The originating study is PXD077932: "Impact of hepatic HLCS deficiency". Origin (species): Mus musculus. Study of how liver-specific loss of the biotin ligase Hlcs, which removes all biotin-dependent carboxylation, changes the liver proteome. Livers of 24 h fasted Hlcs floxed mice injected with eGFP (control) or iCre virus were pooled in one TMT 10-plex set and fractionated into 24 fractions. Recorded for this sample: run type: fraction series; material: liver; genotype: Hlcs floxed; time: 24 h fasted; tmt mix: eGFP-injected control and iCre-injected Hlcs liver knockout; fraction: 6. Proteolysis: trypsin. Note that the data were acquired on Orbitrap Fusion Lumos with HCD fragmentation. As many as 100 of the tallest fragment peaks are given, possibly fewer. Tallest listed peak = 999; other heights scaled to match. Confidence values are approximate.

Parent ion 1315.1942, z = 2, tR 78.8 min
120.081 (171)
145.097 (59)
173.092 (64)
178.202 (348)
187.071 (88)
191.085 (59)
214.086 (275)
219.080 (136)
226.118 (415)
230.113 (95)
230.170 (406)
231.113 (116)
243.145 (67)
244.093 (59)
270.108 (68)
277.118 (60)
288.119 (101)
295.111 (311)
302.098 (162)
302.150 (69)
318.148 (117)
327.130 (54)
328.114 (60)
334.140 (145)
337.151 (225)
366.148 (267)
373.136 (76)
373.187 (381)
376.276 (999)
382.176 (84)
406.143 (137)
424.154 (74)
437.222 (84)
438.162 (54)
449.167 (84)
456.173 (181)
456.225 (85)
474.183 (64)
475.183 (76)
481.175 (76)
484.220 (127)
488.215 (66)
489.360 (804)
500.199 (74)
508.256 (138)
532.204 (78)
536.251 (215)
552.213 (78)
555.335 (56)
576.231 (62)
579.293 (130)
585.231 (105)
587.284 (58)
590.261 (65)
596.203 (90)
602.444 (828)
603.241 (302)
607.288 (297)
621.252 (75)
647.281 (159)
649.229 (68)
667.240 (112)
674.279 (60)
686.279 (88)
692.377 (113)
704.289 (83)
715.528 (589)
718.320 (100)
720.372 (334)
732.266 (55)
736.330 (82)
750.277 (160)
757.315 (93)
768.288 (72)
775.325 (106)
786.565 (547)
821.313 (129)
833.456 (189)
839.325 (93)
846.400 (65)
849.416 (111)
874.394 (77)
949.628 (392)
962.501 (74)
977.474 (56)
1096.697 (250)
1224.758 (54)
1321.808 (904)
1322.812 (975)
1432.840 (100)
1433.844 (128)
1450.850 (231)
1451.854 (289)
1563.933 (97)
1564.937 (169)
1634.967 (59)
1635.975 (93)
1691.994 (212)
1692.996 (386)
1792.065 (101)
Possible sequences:
* TADGEFM[Oxidation]AVGAIEPQFYALLLK[TMT6plex] [99%]
Modifications: oxidation on M7 and a TMT 6/10/11-plex tag on K22
Theoretical neutral mass: 2628.3712 Da
Precursor error: +1.0 ppm
Explained intensity: 77%
Protein match: Alpha-methylacyl-CoA racemase (Amacr, O09174)
Location: 224-245
Species: Mus musculus
Observed mass: 2628.374 Da
Matched peaks: 376.276 [y1+ +K[TMT6plex]], 489.360 [y2+ +L], 602.444 [y3+ +L], 715.528 [y4+ +L], 786.565 [y5+ +A], 949.628 [y6+ +Y], 1096.697 [y7+ +F], 1224.758 [y8+ +Q], 1321.808 [y9+ +P], 1450.850 [y10+ +E], 1563.933 [y11+ +I], 1634.967 [y12+ +A], 1691.994 [y13+ +G], 173.092 [b2+ +TA], 288.119 [b3+ +D], 474.183 [b5+ +GE], 621.252 [b6+ +F], 768.288 [b7+ +M[Oxidation]], 839.325 [b8+ +A], 1432.840 [y10-H2O+], 270.108 [b3-H2O+], 327.130 [b4-H2O+], 456.173 [b5-H2O+], 603.241 [b6-H2O+], 704.289 [b7-CH4SO+], 750.277 [b7-H2O+], 775.325 [b8-CH4SO+], 821.313 [b8-H2O+], 874.394 [b9-CH4SO+], 145.097 [a2+], 187.071 [int AD], 191.085 [int M[Oxidation]A-CO], 219.080 [int M[Oxidation]A], 226.118 [int PQ], 244.093 [int ADG], 277.118 [int EF], 295.111 [int FM[Oxidation]], 302.098 [int DGE], 318.148 [int M[Oxidation]AV], 334.140 [int GEF], 366.148 [int FM[Oxidation]A], 373.136 [int ADGE], 373.187 [int PQF], 382.176 [int FYA], 406.143 [int EFM[Oxidation]-H2O], 424.154 [int EFM[Oxidation]], 449.167 [int DGEF], 481.175 [int GEFM[Oxidation]], 536.251 [int PQFY], 607.288 [int PQFYA], 720.372 [int PQFYAL], 120.081 [immonium F], 230.170 [tag ion], 1322.812 [y9+ M+1], 1433.844 [y10-H2O+ M+1], 1451.854 [y10+ M+1], 1564.937 [y11+ M+1], 1635.975 [y12+ M+1], 1692.996 [y13+ M+1]